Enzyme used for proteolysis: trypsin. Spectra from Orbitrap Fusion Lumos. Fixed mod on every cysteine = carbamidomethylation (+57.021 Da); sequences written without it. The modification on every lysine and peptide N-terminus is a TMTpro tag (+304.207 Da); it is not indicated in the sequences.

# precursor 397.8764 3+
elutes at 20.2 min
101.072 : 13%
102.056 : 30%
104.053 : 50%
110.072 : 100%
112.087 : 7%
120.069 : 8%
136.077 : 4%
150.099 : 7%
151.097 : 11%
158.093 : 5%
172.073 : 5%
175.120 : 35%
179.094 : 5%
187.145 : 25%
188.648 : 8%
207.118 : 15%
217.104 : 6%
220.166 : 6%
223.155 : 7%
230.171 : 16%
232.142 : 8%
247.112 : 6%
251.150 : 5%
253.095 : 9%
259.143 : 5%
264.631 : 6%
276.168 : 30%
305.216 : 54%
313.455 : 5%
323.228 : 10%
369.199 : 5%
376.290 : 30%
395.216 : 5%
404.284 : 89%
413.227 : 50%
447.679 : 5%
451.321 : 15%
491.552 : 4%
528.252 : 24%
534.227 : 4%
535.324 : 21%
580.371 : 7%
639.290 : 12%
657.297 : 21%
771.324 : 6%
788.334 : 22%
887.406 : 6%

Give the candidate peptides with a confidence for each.
- VMEDHTR (99%)

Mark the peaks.
immonium E 102.056, immonium M 104.053, immonium H 110.072, immonium R-NH3 112.087, y1-NH3 158.093, y1 175.120, y3²⁺ 207.118, int. DH 253.095, y2-NH3 259.143, y4²⁺ 264.631, y2 276.168, tag ion 305.216, a1 376.290, y3-H2O 395.216, b1 404.284, y3 413.227, y4 528.252, b2 535.324, y5-H2O 639.290, y5 657.297, y6 788.334

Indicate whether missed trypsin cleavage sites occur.
None were missed.